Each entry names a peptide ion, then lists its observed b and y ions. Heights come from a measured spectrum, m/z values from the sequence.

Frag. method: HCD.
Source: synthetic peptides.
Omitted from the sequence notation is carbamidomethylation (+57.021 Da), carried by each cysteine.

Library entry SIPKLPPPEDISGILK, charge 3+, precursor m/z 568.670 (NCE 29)
147.113|68 y1;
201.123|613 b2;
260.197|68 y2;
270.181|136 b5++;
318.708|136 b6++;
367.234|182 b7++;
430.302|68 y4;
486.274|91 y9++;
517.334|227 y5;
534.800|182 y10++;
539.355|114 b5;
583.327|931 y11++;
630.419|159 y6;
636.408|159 b6;
639.869|136 y12++;
703.916|45 y13++;
745.445|386 y7;
752.443|999 y14++;
874.488|318 y8;
971.541|545 y9;
1068.594|182 y10;
1165.646|908 y11;
1278.730|136 y12

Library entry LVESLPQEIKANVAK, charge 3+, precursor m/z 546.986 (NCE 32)
147.113|50 y1;
213.160|190 b2;
218.150|60 y2;
317.218|10 y3;
431.261|20 y4;
500.793|30 y9++;
502.298|40 y5;
549.319|999 y10++;
605.861|100 y11++;
630.393|80 y6;
649.377|90 y12++;
713.899|250 y13++;
743.477|60 y7;
763.433|50 y14++;
872.520|120 y8;
1000.579|40 y9;
1097.631|330 y10

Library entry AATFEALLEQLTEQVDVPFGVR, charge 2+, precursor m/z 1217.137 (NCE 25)
175.119|60 y1;
331.209|60 y3;
520.240|10 b5;
575.330|999 y5;
591.277|60 b6;
674.398|130 y6;
704.361|110 b7;
789.425|160 y7;
817.445|70 b8;
888.494|90 y8;
946.488|80 b9;
1016.552|90 y9;
1074.547|80 b10;
1145.595|80 y10;
1187.631|110 b11;
1246.643|170 y11;
1288.678|40 b12;
1359.727|100 y12;
1417.721|10 b13;
1487.785|90 y13;
1545.780|40 b14;
1616.828|130 y14;
1644.848|50 b15;
1729.912|60 y15;
1759.875|30 b16;
1842.996|20 y16;
1858.943|40 b17;
1914.033|10 y17

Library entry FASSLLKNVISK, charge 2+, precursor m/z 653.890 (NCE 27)
147.113|220 y1;
219.113|350 b2;
234.145|679 y2;
306.145|120 b3;
347.229|150 y3;
446.297|50 y4;
480.779|50 b9++;
501.321|150 y9++;
506.261|70 b5;
544.837|999 y10++;
560.340|130 y5;
580.356|360 y11++;
619.345|70 b6;
688.435|330 y6;
801.519|390 y7;
861.483|70 b8;
914.603|170 y8;
960.551|230 b9;
1001.635|140 y9;
1073.635|260 b10;
1088.667|410 y10;
1159.704|60 y11;
1160.667|70 b11

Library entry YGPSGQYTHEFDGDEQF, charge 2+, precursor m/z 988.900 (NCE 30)
166.086|782 y1;
221.092|500 b2;
294.145|999 y2;
405.177|478 b4;
423.187|174 y3;
590.257|326 b6;
710.263|174 y6;
753.320|369 b7;
777.810|803 b14++;
842.332|673 b15++;
878.858|326 y15++;
906.361|217 b16++;
907.369|304 y16++;
991.427|521 b9;
1120.469|717 b10;
1123.433|348 y9;
1224.480|261 y10;
1267.538|543 b11;
1382.565|652 b12;
1554.613|543 b14;
1683.656|413 b15

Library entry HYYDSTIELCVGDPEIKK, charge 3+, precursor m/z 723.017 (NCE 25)
301.130|285 b2;
307.697|428 y5++;
505.217|285 b8++;
561.759|428 b9++;
579.813|428 y10++;
614.387|856 y5;
767.299|285 b6;
786.436|999 y7;
880.384|428 b7;
885.504|571 y8;
933.961|428 y16++;
1009.426|999 b8;
1015.493|428 y17++;
1045.535|571 y9;
1122.510|428 b9;
1158.619|285 y10

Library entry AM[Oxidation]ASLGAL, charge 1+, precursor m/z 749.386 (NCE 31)
203.139|120 y2;
219.080|999 b2;
260.160|120 y3;
290.117|669 b3;
373.245|110 y4;
377.149|559 b4;
531.314|130 y6;
547.254|230 b6;
618.292|170 b7

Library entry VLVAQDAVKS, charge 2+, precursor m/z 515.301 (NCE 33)
213.160|999 b2;
234.145|220 y2;
312.228|100 b3;
324.172|20 y6++;
333.213|50 y3;
383.265|20 b4;
404.250|60 y4;
409.224|30 y8++;
519.277|70 y5;
647.336|80 y6;
697.388|20 b7;
718.373|310 y7;
817.441|470 y8;
930.525|70 y9

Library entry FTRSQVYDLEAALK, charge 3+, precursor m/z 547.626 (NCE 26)
147.113|50 y1;
260.197|60 y2;
310.661|160 b5++;
322.703|50 y6++;
331.234|60 y3;
360.195|150 b6++;
402.271|180 y4;
405.224|30 b3;
441.727|10 b7++;
461.748|110 y8++;
499.241|120 b8++;
531.314|340 y5;
555.783|10 b9++;
620.315|529 b5;
644.398|400 y6;
696.878|110 y12++;
719.383|799 b6;
747.402|170 y13++;
759.425|999 y7;
882.447|90 b7;
922.488|679 y8;
997.474|160 b8;
1021.556|50 y9

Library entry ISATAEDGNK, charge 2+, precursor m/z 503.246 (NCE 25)
201.123|512 b2;
318.177|77 y3;
403.188|115 y8++;
433.204|77 y4;
446.704|64 y9++;
562.247|141 y5;
633.284|218 y6;
734.332|410 y7;
805.369|884 y8;
892.401|999 y9

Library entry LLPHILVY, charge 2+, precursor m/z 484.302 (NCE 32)
182.081|899 y1;
227.175|260 b2;
281.150|160 y2;
287.689|30 b5++;
324.228|10 b3;
461.287|999 b4;
507.318|10 y4;
574.371|490 b5;
644.377|40 y5;
687.455|420 b6;
741.429|280 y6;
786.524|110 b7;
854.513|10 y7

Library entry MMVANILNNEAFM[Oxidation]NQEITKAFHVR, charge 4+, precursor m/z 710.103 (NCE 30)
175.119|192 y1;
263.088|706 b2;
274.187|50 y2;
362.157|272 b3;
411.246|151 y3;
433.194|61 b4;
497.258|30 y12+++;
546.280|141 y13+++;
547.237|282 b5;
558.315|232 y4;
614.844|101 y10++;
629.352|373 y5;
660.321|545 b6;
671.865|555 y11++;
745.383|676 y12++;
757.447|121 y6;
773.405|121 b7;
818.917|969 y13++;
854.435|999 y14++;
858.494|343 y7;
887.448|151 b8;
918.957|222 y15++;
971.578|252 y8;
975.978|262 y16++;
1001.491|262 b9;
1033.000|343 y17++;
1089.542|303 y18++;
1100.621|161 y9